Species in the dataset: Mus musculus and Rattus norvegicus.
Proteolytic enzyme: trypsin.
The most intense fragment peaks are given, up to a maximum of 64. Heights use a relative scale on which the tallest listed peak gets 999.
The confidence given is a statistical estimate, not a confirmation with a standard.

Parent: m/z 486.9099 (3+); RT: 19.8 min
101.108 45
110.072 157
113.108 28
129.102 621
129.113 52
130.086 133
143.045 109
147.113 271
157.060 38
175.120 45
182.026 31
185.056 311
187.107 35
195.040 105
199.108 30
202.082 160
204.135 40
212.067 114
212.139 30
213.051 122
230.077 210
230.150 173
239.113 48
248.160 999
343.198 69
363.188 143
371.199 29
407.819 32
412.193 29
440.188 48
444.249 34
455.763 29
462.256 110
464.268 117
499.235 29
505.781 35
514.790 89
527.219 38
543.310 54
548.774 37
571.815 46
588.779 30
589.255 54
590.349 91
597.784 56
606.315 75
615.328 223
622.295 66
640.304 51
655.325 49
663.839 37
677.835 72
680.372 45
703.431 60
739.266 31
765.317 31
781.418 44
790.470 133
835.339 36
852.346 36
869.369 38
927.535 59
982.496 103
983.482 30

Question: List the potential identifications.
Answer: DNSNTHSLKVDTK - high, 99%

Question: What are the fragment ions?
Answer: {"101.108": "imm K", "110.072": "imm H", "129.102": "y1-H2O", "130.086": "y1-NH3", "147.113": "y1", "202.082": "a2", "212.067": "b2-H2O", "213.051": "b2-NH3", "230.077": "b2", "230.150": "y2-H2O", "239.113": "int(TH)", "248.160": "y2", "343.198": "int(KVD)", "363.188": "y3", "440.188": "int(SNTH)", "444.249": "y4-H2O", "462.256": "y4", "464.268": "y8 2+", "499.235": "b9 2+", "505.781": "y9-H2O 2+", "514.790": "y9 2+", "548.774": "b10 2+", "571.815": "y10 2+", "590.349": "y5", "597.784": "b11-NH3 2+", "606.315": "y11-H2O 2+", "615.328": "y11 2+", "663.839": "y12-NH3 2+", "703.431": "y6", "739.266": "b7-NH3", "790.470": "y7", "852.346": "b8-NH3", "869.369": "b8", "927.535": "y8"}

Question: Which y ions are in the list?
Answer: y1, y2, y3, y4, y5, y6, y7, y8, y9, y10 and y11.